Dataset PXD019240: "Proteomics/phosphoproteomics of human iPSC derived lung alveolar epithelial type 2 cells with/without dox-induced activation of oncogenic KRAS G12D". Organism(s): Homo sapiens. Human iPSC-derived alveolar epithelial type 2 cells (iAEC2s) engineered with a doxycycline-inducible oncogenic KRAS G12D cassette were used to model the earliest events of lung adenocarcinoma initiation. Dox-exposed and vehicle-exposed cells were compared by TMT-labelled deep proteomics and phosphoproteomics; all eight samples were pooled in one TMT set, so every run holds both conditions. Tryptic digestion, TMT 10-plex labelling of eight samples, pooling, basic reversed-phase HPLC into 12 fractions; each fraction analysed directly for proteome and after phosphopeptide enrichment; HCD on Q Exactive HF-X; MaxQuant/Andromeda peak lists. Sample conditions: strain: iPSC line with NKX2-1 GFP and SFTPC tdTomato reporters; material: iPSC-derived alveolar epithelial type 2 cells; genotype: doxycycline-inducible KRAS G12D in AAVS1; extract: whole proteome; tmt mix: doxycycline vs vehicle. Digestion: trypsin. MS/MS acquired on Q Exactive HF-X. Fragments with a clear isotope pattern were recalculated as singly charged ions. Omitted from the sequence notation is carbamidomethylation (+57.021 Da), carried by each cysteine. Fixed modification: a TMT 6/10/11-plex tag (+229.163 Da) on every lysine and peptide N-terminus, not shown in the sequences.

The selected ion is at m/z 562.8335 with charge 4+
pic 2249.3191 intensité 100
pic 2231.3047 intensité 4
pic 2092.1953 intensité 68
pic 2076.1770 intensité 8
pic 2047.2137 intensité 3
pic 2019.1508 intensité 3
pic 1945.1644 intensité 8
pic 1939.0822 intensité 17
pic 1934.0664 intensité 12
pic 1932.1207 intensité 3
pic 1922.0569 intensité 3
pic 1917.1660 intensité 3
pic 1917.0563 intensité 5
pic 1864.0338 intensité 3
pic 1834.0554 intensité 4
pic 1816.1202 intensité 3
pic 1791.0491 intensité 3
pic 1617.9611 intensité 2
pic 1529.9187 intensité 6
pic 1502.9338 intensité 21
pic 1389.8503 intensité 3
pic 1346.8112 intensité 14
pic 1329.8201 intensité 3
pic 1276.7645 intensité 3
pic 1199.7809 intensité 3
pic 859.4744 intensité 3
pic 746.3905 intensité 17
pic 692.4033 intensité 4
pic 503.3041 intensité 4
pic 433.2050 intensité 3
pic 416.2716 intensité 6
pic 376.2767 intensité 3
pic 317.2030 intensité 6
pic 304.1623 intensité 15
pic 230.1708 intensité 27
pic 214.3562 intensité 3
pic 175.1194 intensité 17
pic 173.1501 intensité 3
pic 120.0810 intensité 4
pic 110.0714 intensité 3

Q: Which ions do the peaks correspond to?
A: 175.12 y1, 304.16 y2, 433.21 y3, 1276.76 y6, 1389.85 y7, 1502.93 y8, 1617.96 y9, 1932.12 y12, 317.20 b1, 416.27 b2, 503.30 b3, 746.39 b5, 859.47 b6, 1329.82 b8, 1816.12 b10, 1945.16 b11, 1917.17 a11, 230.17 cleaved tag

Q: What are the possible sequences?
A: SVSQDLIKKEEER
Match probability: 0.99